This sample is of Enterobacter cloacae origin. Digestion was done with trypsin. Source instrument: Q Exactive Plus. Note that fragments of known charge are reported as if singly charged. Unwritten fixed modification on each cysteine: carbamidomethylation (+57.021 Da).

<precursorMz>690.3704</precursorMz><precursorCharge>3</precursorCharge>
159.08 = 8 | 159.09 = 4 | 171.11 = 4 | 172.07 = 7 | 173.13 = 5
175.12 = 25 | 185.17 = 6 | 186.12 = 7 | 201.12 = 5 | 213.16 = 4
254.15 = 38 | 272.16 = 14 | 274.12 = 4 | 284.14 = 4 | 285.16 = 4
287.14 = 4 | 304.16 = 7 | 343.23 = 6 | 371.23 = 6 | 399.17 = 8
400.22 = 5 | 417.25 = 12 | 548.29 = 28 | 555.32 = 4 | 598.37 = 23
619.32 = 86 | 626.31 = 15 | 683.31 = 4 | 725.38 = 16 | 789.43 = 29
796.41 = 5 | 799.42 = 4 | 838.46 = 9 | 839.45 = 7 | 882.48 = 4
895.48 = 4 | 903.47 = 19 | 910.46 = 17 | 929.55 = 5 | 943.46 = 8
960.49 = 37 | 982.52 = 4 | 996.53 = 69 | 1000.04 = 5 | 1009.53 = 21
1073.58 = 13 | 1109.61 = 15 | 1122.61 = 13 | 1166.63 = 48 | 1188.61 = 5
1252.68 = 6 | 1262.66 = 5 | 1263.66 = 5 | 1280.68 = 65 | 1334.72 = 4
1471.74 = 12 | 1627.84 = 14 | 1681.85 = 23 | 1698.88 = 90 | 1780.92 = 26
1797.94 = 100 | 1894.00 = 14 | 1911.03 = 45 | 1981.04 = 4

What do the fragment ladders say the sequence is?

The uncharged mass of the precursor at m/z 690.3704 (3+) is 2068.089 Da.

y series read C-terminus first; origin at water plus a proton (19.018):
y1 175.12: +156.10 = R
y2 304.16: +129.04 = E
y3 417.25: +113.09 = L/I
y4 548.29: +131.04 = M
y5 619.32: +71.03 = A
y7 789.43: +170.11 = possibly A + V, or G + L/I
y8 903.47: +114.04 = N
y9 960.49: +57.02 = G
y10 1073.58: +113.09 = L/I
y11 1188.61: +115.03 = D
y13 1471.74: +283.13 = possibly P + W
y14 1627.84: +156.10 = R
y15 1698.88: +71.04 = A
y16 1797.94: +99.06 = V
y17 1911.03: +113.09 = L/I
From the end of the y ladder to the whole peptide (MH+): 158.07 = possibly A + S, or G + T

b series read N-terminus first; origin at a proton (1.007):
b2 159.08: +158.07 = possibly A + S, or G + T
b3 272.16: +113.08 = L/I
b4 371.23: +99.07 = V
b6 598.37: +227.14 = possibly A + R, or L/I + N, or Q + V
b? 996.53: +398.16 = a gap of unknown composition
b? 1109.61: +113.08 = L/I
b? 1166.63: +57.02 = G
b? 1280.68: +114.05 = N

Sequence with mass gaps: [gap 158.07]LVAR[gap 283.13]DLGN[gap 170.11]AMLER. Read L as L or I.

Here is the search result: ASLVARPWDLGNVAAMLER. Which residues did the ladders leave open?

AS weighs 158.069, for the gap of 158.07.
PW weighs 283.132, for the gap of 283.13.
VA weighs 170.106, for the gap of 170.11.
Calculated mass 2068.089 Da; observed 2068.089 Da.

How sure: almost certain, 99%
Peak labels: y1 = 175.12, y2 = 304.16, y3 = 417.25, y4 = 548.29, y5 = 619.32, y7 = 789.43, y8 = 903.47, y9 = 960.49, y10 = 1073.58, y11 = 1188.61, y13 = 1471.74, y14 = 1627.84, y15 = 1698.88, y16 = 1797.94, y17 = 1911.03, b2 = 159.08, b3 = 272.16, b4 = 371.23, b6 = 598.37, b9 = 996.53, b10 = 1109.61, b10++ = 555.32, b11 = 1166.63, b12 = 1280.68, y2-NH3 = 287.14, y3-NH3 = 400.22, y9-NH3 = 943.46, y15-NH3 = 1681.85, y16-NH3 = 1780.92, y17-NH3 = 1894.00, y18-NH3 = 1981.04, b3-H2O = 254.15, b12-H2O = 1262.66, a4 = 343.23, a12 = 1252.68, internal VA = 171.11, internal GN = 172.07, internal SL-CO = 173.13, internal LV-CO = 185.17, internal SL = 201.12, internal LV = 213.16, internal AAM = 274.12, internal PW = 284.14, internal LGN = 285.16, internal PWD = 399.17, internal PWDLGN = 683.31, imm W = 159.09, b12-H2O isotope = 1263.66